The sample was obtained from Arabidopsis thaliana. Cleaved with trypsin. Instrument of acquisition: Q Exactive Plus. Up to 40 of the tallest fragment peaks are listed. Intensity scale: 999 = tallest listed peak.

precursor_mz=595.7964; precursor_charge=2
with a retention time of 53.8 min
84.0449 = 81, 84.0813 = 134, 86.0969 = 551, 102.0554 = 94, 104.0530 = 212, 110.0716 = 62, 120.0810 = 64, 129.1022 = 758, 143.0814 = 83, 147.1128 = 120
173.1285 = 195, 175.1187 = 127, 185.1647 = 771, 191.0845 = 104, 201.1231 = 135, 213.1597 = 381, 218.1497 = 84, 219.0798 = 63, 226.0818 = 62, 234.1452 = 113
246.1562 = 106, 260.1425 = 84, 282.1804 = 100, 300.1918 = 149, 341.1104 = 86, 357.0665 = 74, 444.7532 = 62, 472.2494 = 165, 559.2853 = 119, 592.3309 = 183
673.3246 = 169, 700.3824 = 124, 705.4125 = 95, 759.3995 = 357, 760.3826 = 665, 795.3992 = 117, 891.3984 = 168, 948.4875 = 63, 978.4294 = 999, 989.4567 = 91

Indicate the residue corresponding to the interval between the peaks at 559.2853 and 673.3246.
The separation is 114.0393, consistent with asparagine (N) at residue mass 114.0429.

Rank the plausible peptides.
* VLSMSNSPEAR [99%]

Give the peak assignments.
978.4294 [y9] | 185.1647 [a2] | 86.0969 [imm L/I] | 213.1597 [b2] | 104.0530 [imm M] | 173.1285 [internal LS-CO] | 673.3246 [y6] | 891.3984 [y8] | 472.2494 [y4] | 300.1918 [b3] | 201.1231 [internal LS] | 175.1187 [y1] | 559.2853 [y5] | 246.1562 [y2] | 191.0845 [internal SM-CO] | 282.1804 [b3-H2O] | 102.0554 [imm E] | 84.0449 [imm E-H2O] | 219.0798 [internal SM]

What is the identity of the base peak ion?
The peak at m/z 978.4294 is the ion y9, which here means the last 9 residues (SMSNSPEAR), charge 1+.

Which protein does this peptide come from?
Calmodulin-binding transcription activator 4 (CAMTA4, Q9FYG2), residues 960 to 970; it is shared, with other genes numbering 3.

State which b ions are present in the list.
b2 and b3.

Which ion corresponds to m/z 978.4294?
For m/z 978.4294, the assignment is y9: the last 9 residues (SMSNSPEAR), charge 1+.